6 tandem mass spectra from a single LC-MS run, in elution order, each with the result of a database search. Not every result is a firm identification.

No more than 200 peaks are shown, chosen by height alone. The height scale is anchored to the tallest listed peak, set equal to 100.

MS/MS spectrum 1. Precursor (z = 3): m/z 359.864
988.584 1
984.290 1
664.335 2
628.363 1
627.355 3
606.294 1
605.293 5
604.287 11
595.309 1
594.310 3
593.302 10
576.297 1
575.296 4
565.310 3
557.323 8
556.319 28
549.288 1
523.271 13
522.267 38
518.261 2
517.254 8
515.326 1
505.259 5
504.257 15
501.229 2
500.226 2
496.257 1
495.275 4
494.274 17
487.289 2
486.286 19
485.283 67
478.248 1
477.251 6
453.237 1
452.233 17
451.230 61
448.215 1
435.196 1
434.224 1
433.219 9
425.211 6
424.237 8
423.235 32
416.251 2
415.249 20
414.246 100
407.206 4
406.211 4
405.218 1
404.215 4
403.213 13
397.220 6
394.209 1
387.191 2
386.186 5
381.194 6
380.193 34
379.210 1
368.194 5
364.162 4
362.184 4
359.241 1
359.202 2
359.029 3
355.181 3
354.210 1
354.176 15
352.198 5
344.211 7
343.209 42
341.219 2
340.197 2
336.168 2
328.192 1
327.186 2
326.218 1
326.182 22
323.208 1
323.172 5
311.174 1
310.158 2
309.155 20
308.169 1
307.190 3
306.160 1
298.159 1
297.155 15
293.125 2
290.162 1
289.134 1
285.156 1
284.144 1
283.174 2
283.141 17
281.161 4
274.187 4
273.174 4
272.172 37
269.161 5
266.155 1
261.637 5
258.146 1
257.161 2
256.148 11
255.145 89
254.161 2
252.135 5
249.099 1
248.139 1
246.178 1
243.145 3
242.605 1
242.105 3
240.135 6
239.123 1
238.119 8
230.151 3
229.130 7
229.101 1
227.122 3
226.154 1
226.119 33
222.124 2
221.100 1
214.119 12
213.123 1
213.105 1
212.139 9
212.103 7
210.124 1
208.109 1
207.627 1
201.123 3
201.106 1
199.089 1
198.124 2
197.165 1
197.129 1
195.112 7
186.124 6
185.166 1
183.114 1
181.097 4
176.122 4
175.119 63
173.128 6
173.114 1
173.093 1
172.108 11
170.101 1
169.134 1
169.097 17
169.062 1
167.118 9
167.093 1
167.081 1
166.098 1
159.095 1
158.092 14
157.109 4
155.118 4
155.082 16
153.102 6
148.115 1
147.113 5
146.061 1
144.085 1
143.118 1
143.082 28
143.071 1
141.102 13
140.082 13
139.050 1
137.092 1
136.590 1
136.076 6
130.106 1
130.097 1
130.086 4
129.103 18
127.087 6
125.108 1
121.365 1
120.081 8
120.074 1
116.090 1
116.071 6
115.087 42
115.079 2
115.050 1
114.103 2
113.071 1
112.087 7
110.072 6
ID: PAGPGAAAAAAPR, confident, 99%
Mods: none; Share of listed intensity explained: 76%
Annotated peaks: imm R-NH3 at 112.09 | internal AA-CO at 115.09 | internal AA-CO M+1 at 116.09 | internal GP-CO at 127.09 | y2 2+ at 136.59 | a2 at 141.10 | internal AA at 143.08 | internal AA M+1 at 144.09 | internal GP at 155.08 | y1-H2O at 157.11 | y1-NH3 at 158.09 | y1-NH3 M+1 at 159.10 | b2 at 169.10 | b2 M+1 at 170.10 | y3 2+ at 172.11 | y1 at 175.12 | y1 M+1 at 176.12 | a3 at 198.12 | y4 2+ at 207.63 | b3-H2O at 208.11 | internal GPG at 212.10 | internal GPG M+1 at 213.11 | internal AAA at 214.12 | b3 at 226.12 | b3 M+1 at 227.12 | internal AAP at 240.14 | y5 2+ at 243.15 | y2-H2O at 254.16 | y2-NH3 at 255.15 | y2-NH3 M+1 at 256.15 | y2 at 272.17 | y2 M+1 at 273.17 | internal AGPG at 283.14 | internal AGPG M+1 at 284.14 | internal AAAA at 285.16 | internal PGAA at 297.16 | internal PGAA M+1 at 298.16 | internal AAAP at 311.17 | b4 at 323.17 | y3-NH3 at 326.18 | y3-NH3 M+1 at 327.19 | y3-NH3 M+2 at 328.19 | y3 at 343.21 | y3 M+1 at 344.21 | a5 at 352.20 | b5-H2O at 362.18 | internal PGAAA at 368.19 | b5 at 380.19 | b5 M+1 at 381.19 | y4-NH3 at 397.22 | y4 at 414.25 | y4 M+1 at 415.25 | y4 M+2 at 416.25 | a6 at 423.24 | a6 M+1 at 424.24 | b6-H2O at 433.22 | b6-H2O M+1 at 434.22 | b6 at 451.23 | b6 M+1 at 452.23 | b6 M+2 at 453.24 | y5 at 485.28 | y5 M+1 at 486.29 | y5 M+2 at 487.29 | a7 at 494.27 | a7 M+1 at 495.28 | b7-H2O at 504.26 | b7-H2O M+1 at 505.26 | b7 at 522.27 | b7 M+1 at 523.27 | y6 at 556.32 | y6 M+1 at 557.32 | a8 at 565.31 | b8-H2O at 575.30 | b8-H2O M+1 at 576.30 | b8 at 593.30 | b8 M+1 at 594.31 | b8 M+2 at 595.31 | y7 at 627.36 | y7 M+1 at 628.36 | b9 at 664.34

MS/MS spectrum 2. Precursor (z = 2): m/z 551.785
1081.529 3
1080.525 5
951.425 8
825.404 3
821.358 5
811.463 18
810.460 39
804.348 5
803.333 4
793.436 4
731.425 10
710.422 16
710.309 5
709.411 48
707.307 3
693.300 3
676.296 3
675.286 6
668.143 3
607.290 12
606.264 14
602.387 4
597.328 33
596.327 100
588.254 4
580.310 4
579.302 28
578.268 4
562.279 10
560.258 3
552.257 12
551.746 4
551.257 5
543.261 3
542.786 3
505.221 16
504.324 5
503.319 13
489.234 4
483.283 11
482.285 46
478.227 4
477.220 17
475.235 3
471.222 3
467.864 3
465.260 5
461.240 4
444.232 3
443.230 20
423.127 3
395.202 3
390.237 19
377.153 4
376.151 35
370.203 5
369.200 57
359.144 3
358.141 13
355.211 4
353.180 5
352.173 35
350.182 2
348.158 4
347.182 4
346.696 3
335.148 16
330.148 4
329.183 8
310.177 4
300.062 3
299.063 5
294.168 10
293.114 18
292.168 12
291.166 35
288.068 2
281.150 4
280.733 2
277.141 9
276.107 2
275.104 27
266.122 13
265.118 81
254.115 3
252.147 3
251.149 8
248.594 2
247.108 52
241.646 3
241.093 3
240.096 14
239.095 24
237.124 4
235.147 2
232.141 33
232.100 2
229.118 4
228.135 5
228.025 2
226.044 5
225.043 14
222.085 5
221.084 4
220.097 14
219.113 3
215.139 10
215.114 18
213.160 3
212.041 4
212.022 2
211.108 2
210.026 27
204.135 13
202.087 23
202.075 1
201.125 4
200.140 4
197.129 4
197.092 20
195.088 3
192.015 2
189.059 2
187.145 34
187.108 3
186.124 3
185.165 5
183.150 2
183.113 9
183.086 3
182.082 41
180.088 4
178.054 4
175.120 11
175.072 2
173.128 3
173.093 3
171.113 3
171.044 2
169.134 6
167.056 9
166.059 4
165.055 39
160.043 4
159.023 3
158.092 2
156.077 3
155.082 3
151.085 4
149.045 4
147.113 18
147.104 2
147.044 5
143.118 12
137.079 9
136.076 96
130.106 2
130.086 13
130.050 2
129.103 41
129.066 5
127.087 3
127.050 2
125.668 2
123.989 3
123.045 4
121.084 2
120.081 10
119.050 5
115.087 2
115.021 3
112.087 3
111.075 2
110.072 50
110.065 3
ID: EYTINLH(cam)R, possible, 50%
Annotated peaks: imm H at 110.07 | imm H M+1 at 111.08 | imm R-NH3 at 112.09 | imm Y at 136.08 | imm Y M+1 at 137.08 | y1-NH3 at 158.09 | y1 at 175.12 | internal TI-CO at 187.15 | internal TI-H2O at 197.13 | internal IN-CO at 200.14 | internal TI at 215.14 | internal IN at 228.14 | a2 at 265.12 | a2 M+1 at 266.12 | b2-H2O at 275.10 | b2-H2O M+1 at 276.11 | b2 at 293.11 | internal TIN at 329.18 | y5-NH3 2+ at 346.70 | y2-NH3 at 352.17 | y2-NH3 M+1 at 353.18 | y5 2+ at 355.21 | y2 at 369.20 | y2 M+1 at 370.20 | b3-H2O at 376.15 | b3-H2O M+1 at 377.15 | y3-NH3 at 465.26 | y3 at 482.29 | y3 M+1 at 483.28 | b4-H2O at 489.23 | prec-H2O 2+ at 542.79 | y4-NH3 at 579.30 | y4-NH3 M+1 at 580.31 | y4 at 596.33 | y4 M+1 at 597.33 | y5 at 709.41 | y6-NH3 at 793.44 | y6 at 810.46 | y6 M+1 at 811.46

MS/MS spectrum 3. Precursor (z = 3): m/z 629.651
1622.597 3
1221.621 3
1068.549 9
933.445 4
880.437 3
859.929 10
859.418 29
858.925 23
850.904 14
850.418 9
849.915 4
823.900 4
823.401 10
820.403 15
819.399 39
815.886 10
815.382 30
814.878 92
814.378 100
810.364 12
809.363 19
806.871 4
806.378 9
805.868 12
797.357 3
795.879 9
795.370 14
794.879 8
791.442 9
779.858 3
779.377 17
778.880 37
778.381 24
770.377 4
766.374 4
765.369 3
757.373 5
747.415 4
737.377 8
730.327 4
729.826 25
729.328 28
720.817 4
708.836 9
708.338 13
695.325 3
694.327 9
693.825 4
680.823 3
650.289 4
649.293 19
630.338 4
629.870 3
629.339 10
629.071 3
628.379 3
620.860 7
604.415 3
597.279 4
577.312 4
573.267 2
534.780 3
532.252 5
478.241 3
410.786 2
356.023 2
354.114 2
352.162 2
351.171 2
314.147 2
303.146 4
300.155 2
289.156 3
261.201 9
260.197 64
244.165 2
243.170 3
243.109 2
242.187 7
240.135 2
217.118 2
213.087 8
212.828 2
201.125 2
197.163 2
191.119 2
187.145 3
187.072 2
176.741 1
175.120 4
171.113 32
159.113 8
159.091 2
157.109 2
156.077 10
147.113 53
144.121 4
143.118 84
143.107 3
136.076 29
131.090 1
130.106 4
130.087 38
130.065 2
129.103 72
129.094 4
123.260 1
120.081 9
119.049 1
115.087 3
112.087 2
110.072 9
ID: AVANQVVDNYYRPDLK and a sodium ion in place of a proton (+21.982 Da), position not fixed by the fragments, probable, 90%
Annotated peaks: imm R-NH3 at 112.09 | y1-H2O at 129.10 | y1-NH3 at 130.09 | y1-H2O M+1 at 130.11 | y1-NH3 M+1 at 131.09 | imm Y at 136.08 | a2 at 143.12 | a2 M+1 at 144.12 | y1 at 147.11 | b2 at 171.11 | internal PD at 213.09 | y2-H2O at 242.19 | internal NQ at 243.11 | y2-NH3 at 243.17 | y2 at 260.20 | y2 M+1 at 261.20 | internal ANQ at 314.15 | internal YRPD at 532.25 | y8 2+ at 534.78 | internal NYYR at 597.28 | b12 2+ at 708.34 | b12 2+ M+1 at 708.84 | y12-H2O 2+ at 757.37 | y12 2+ at 766.37 | y6 at 791.44 | b14-NH3 2+ at 805.87 | b14 2+ at 814.38 | b14 2+ M+1 at 814.88 | b14 2+ M+2 at 815.38 | b14 2+ M+3 at 815.89 | b8 at 819.40 | b8 M+1 at 820.40 | y13 2+ at 823.40 | y13 2+ M+1 at 823.90 | y14-H2O 2+ at 849.92 | y14 2+ at 858.93 | b9 at 933.45 | y8 at 1068.55

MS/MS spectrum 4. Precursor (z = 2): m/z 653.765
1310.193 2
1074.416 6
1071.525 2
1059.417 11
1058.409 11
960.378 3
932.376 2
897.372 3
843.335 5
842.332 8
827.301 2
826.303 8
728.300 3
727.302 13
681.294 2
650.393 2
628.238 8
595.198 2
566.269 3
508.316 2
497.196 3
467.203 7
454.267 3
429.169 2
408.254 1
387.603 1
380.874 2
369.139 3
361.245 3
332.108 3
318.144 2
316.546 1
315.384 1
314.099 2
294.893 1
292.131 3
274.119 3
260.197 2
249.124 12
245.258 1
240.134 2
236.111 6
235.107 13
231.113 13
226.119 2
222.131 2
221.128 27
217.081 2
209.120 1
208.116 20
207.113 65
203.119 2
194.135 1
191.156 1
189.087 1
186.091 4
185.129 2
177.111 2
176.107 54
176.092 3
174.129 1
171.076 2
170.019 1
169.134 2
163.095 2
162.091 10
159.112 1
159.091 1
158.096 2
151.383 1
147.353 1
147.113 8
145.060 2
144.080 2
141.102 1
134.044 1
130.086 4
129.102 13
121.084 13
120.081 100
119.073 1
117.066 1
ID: not identified

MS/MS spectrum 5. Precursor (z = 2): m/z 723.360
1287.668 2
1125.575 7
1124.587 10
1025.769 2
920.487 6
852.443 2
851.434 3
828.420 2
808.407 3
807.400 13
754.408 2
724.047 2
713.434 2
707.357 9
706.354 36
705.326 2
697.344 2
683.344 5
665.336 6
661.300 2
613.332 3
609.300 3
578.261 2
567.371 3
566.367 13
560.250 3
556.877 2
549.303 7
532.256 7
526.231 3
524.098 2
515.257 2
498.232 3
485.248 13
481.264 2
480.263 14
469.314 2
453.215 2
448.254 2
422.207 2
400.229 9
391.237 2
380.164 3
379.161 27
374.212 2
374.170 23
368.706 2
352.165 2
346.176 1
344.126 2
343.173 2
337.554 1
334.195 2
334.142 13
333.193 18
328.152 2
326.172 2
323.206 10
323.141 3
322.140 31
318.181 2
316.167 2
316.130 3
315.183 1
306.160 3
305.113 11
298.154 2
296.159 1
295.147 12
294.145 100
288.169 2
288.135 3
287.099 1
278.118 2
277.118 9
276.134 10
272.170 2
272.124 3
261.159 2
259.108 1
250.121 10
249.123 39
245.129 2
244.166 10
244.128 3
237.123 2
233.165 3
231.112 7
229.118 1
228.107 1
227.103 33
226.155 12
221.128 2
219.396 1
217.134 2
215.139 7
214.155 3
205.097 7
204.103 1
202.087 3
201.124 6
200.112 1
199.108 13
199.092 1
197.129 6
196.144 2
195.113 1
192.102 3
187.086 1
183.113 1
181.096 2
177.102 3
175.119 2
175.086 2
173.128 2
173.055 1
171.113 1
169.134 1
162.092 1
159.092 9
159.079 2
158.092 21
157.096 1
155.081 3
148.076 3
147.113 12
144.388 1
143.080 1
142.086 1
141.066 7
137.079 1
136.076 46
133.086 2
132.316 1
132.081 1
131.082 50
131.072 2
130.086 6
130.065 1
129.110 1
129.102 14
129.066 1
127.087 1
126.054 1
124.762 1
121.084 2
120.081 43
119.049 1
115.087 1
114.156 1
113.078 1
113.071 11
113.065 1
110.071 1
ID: (cam)-TYGFLTPEFWK, probable, 90%
Mods: carbamidomethylation on the N-terminus; Share of listed intensity explained: 65%
Annotated peaks: imm F at 120.08 | imm F M+1 at 121.08 | y1-H2O at 129.10 | y1-NH3 at 130.09 | a1 at 131.08 | imm Y at 136.08 | imm Y M+1 at 137.08 | y1 at 147.11 | b1 at 159.08 | imm W at 159.09 | internal TP-CO at 171.11 | internal GF-CO at 177.10 | internal TP-H2O at 181.10 | internal LT-H2O at 197.13 | internal TP at 199.11 | internal TP M+1 at 200.11 | internal GF at 205.10 | internal LT at 215.14 | internal PE at 227.10 | internal PE M+1 at 228.11 | internal FL-CO at 233.17 | internal EF-CO at 249.12 | internal EF-H2O at 259.11 | internal FL at 261.16 | internal EF at 277.12 | internal EF M+1 at 278.12 | a2 at 294.15 | a2 M+1 at 295.15 | y2-H2O at 315.18 | y2-NH3 at 316.17 | internal GFL at 318.18 | b2 at 322.14 | b2 M+1 at 323.14 | internal TPE at 328.15 | y2 at 333.19 | y2 M+1 at 334.20 | internal PEF at 374.17 | b3 at 379.16 | b3 M+1 at 380.16 | y3 at 480.26 | y3 M+1 at 481.26 | a4 at 498.23 | b4 at 526.23 | internal PEFW at 560.25 | y4 at 609.30 | y5 at 706.35 | y5 M+1 at 707.36 | y6 at 807.40 | y6 M+1 at 808.41 | y7 at 920.49 | y9 at 1124.59

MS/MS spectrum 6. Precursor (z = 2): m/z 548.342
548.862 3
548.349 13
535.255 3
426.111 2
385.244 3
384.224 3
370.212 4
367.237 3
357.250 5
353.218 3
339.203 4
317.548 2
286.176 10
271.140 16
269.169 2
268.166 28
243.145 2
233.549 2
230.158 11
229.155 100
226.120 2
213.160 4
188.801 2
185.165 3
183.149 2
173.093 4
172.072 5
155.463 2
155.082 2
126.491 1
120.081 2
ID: ATLVVGNVLPL, likely, 65%
Annotated peaks: b2-H2O at 155.08 | internal GN at 172.07 | b2 at 173.09 | internal LV-CO at 185.17 | internal LV at 213.16 | y2 at 229.16 | y2 M+1 at 230.16 | b3-H2O at 268.17 | b3-H2O M+1 at 269.17 | internal VGN at 271.14 | b3 at 286.18 | a4 at 357.25 | b4-H2O at 367.24 | internal GNVL at 384.22 | b4 at 385.24

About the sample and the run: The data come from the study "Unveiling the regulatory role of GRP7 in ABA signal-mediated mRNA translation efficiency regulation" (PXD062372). Species of origin: Arabidopsis thaliana. The study examines how abscisic acid signalling regulates mRNA translation efficiency in Arabidopsis through the RNA-binding proteins GRP7 and GRP8. In this proteomics part, FLAG-tagged ribosomal protein eL18 was immunoprecipitated from transgenic seedlings to identify ribosome-associated proteins, with wild-type Col-0 seedlings as the negative control. Sample details: material: seedlings, 3 days old; strain: Col-0; genotype: pACTIN2::FLAG-eL18y transgenic; extract: anti-FLAG immunoprecipitate; method: in-gel digest, nanoLC-MS/MS Q Exactive. Proteolytic enzyme: trypsin. Fragmentation by HCD.